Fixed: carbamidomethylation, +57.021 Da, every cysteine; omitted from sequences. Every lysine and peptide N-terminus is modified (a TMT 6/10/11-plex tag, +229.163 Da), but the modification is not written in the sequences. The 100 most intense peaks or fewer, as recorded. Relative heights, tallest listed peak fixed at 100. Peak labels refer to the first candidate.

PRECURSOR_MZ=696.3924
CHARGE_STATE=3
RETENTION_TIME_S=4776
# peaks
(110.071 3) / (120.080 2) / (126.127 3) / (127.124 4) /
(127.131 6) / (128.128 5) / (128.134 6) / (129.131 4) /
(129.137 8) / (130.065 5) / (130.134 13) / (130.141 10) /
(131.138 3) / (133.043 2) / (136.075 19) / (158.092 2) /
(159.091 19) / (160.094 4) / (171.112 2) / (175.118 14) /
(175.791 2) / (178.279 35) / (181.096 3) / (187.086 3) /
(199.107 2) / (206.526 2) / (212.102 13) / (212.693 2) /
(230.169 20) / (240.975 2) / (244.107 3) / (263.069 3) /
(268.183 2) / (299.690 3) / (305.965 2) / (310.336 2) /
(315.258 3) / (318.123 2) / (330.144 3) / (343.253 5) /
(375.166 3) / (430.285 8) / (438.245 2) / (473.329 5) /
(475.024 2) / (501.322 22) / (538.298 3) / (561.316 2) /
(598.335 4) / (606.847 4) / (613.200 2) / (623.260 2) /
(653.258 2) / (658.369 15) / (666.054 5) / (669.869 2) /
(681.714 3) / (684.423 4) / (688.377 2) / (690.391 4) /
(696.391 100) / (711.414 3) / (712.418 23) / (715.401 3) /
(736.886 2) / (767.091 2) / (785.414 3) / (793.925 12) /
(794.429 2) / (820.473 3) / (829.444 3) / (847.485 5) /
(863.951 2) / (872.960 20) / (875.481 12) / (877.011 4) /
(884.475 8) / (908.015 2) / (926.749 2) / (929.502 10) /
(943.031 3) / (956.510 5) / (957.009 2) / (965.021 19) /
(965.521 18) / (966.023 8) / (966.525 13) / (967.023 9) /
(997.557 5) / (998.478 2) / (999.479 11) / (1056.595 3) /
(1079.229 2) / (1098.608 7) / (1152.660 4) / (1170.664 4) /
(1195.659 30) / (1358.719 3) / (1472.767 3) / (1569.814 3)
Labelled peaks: 175.118 y1 | 561.316 y4 | 658.369 y5 | 606.847 y10++ | 688.377 y11++ | 793.925 y13++ | 829.444 y14++ | 872.960 y15++ | 343.253 b1 | 430.285 b2 | 501.322 b3 | 712.418 b5 | 875.481 b6 | 715.401 b11++ | 820.473 b13++ | 877.011 b14++ | 158.092 y1-NH3 | 318.123 y2-NH3 | 884.475 y7-NH3 | 997.557 y8-NH3 | 1098.608 y9-NH3 | 1195.659 y10-NH3 | 598.335 y10-NH3++ | 1358.719 y11-NH3 | 1472.767 y12-NH3 | 736.886 y12-NH3++ | 1569.814 y13-NH3 | 785.414 y13-NH3++ | 863.951 y15-H2O++ | 315.258 a1 | 473.329 a3 | 684.423 a5 | 847.485 a6 | 690.391 parent-H2O+++ | 696.391 parent+++ | 171.112 int. PT-CO | 181.096 int. PT-H2O | 199.107 int. PT | 212.102 int. PN | 375.166 int. PNY | 133.043 C(cam) immonium | 136.075 Y immonium | 230.169 cleaved tag | 126.127 tag reporter | 127.124 tag reporter | 127.131 tag reporter | 128.128 tag reporter | 128.134 tag reporter | 129.131 tag reporter | 129.137 tag reporter | 130.134 tag reporter | 130.141 tag reporter | 131.138 tag reporter | 794.429 y13++ M+1
Putative peptide: LSAPNYPTISRPLICR, probability 0.99
Modified residues: only the fixed ones
Formula: C90[13C]4H156N25[15N]O25S
Theoretical neutral mass: 2086.1560 Da
Precursor neutral mass: 2086.155 Da
Termini: one end was not made by the enzyme

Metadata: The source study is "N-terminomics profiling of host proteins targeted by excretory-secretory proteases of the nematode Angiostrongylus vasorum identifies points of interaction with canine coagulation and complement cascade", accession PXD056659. Species listed for the study: Canis lupus familiaris and Angiostrongylus vasorum. ProteoMiner enrichment, reduction/alkylation, TMT10plex N-terminal labelling, pooling, trypsin digestion, HPG-ALD polymer negative selection (TAILS), C18 cleanup; nanoLC C18 Orbitrap Fusion Lumos DDA, HCD, positive mode. Experimental condition: material: plasma (citrate); health: healthy; tmt channels: Angiostrongylus vasorum ESP-treated and PBS control, 5 dogs each; extract: post-polymer N-terminal peptides (TAILS). Proteolysis was carried out with trypsin. Acquisition: HCD on Orbitrap Fusion Lumos.